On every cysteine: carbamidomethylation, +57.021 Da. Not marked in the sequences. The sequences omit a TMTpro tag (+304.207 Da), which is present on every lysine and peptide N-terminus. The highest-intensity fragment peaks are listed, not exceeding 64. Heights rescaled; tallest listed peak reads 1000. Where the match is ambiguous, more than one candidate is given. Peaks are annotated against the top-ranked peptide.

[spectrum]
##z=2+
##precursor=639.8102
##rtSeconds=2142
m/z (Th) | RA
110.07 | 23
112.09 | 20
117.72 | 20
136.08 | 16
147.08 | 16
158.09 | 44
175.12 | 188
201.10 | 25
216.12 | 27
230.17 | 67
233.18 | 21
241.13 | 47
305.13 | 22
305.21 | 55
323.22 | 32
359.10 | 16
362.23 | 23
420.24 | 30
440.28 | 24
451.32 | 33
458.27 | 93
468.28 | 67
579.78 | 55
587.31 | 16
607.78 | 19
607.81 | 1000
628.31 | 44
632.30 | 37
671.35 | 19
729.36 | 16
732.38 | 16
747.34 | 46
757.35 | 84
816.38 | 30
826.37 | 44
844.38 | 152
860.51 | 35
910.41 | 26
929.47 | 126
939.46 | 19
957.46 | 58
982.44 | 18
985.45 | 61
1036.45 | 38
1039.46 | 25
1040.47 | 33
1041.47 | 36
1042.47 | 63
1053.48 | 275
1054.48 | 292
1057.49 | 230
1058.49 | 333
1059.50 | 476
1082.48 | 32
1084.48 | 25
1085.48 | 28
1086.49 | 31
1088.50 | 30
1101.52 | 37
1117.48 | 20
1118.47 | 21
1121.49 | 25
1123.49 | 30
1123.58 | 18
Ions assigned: 112.09 R-NH3 immonium, 136.08 Y immonium, 158.09 y1-NH3, 175.12 y1, 305.13 y2-NH3, 305.21 tag ion, 440.28 a1, 458.27 y4-CH4SO, 468.28 b1, 587.31 y5-CH4SO, 607.81 precursor-CH4SO^2, 628.31 b2, 729.36 a3, 747.34 y6-CH4SO, 757.35 b3, 816.38 a4, 826.37 b4-H2O, 844.38 b4, 929.47 a5, 939.46 b5-H2O, 957.46 b5, 1086.49 b6-H2O
Leading candidate: YCESIM(+15.99)R
Confidence: secure
Runners-up: none
Chemical formula: C47[13C]7H88N12[15N]2O17S2
Precursor mass error: -0.8 ppm
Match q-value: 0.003
Protein match: Angiogenin (ANG, P03950)
Position in protein: 49-55
Taxon: Homo sapiens
Stretches of unproven order: none

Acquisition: The sample analysed here came from Homo sapiens. Digestion enzyme: trypsin. The spectra come from Orbitrap Exploris 480, and fragmentation was by HCD.